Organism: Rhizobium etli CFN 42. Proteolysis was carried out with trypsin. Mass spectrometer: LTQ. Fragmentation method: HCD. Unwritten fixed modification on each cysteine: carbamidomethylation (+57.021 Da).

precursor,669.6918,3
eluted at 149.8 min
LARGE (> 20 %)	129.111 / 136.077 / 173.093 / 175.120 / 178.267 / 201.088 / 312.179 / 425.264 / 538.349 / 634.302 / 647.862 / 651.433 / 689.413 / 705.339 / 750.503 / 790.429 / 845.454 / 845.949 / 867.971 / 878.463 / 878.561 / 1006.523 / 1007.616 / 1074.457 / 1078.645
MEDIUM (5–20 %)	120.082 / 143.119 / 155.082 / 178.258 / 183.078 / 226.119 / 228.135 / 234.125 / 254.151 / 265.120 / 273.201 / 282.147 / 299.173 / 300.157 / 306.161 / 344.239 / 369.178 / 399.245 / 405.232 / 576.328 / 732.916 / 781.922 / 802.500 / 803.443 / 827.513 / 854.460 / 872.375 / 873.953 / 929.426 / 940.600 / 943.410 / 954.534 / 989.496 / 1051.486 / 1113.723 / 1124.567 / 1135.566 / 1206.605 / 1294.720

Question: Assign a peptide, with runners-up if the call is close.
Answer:
- EAVQN[Deamidated]GLSEAEQVILLHR, 99%

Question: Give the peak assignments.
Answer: 173.093 is a2 | 175.120 is y1 | 183.078 is b2-H2O | 201.088 is b2 | 228.135 is int VQ | 282.147 is b3-H2O | 299.173 is int AVQ | 300.157 is b3 | 312.179 is y2 | 425.264 is y3 | 538.349 is y4 | 647.862 is y11++ | 651.433 is y5 | 732.916 is y13++ | 750.503 is y6 | 781.922 is y14-NH3++ | 790.429 is y14++ | 845.454 is y15-H2O++ | 845.949 is y15-NH3++ | 854.460 is y15++ | 878.561 is y7 | 929.426 is b9 | 1078.645 is y9 | 1294.720 is y11